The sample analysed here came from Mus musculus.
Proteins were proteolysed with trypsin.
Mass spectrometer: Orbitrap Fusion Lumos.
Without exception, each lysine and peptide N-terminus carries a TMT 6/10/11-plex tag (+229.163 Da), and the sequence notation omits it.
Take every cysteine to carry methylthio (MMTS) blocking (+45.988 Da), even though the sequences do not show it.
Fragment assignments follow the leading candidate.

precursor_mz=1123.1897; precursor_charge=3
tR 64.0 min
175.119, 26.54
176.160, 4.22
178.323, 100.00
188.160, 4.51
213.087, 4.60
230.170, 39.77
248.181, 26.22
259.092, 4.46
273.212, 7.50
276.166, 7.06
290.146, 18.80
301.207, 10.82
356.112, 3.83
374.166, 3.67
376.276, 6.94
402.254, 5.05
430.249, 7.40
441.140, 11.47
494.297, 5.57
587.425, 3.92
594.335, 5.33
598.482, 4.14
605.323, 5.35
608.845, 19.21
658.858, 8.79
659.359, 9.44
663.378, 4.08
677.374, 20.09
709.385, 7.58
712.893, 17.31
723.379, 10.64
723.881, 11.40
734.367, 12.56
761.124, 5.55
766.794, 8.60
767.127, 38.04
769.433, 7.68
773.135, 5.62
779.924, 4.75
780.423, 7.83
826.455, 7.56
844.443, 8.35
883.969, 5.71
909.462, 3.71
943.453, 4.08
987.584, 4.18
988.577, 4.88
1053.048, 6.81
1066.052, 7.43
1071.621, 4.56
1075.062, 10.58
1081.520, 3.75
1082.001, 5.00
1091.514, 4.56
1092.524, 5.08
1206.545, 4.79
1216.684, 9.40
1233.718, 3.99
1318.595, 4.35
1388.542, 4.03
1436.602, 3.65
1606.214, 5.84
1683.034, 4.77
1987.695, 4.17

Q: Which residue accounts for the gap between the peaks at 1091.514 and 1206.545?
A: Between the peaks lies a gap of 115.031, matching aspartate (D), for which the residue mass is 115.027.

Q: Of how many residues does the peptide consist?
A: 25 amino acid residues.

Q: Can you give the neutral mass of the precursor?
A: 3366.547 Da, obtained as 3 × (m/z − 1.00728).

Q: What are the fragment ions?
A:
175.119,y1 +R
605.323,y5
734.367,y6 +E
1091.514,y9 +ELD
1206.545,y10 +D
1436.602,y12 +DD
301.207,b1 +A
430.249,b2 +E
987.584,b5 +AEK
494.297,b5++
594.335,b7++ +AE
658.858,b8++ +E
723.379,b9++ +E
779.924,b10++ +L
844.443,b11++ +E
374.166,y3-NH3
273.212,a1
402.254,a2
230.170,whole tag
659.359,b8++ isotope
723.881,b9++ isotope
780.423,b10++ isotope
1092.524,y9 isotope

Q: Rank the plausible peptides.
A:
#1 AEAEKAEEELEEDDDDELDETLSER (prob. 0.99)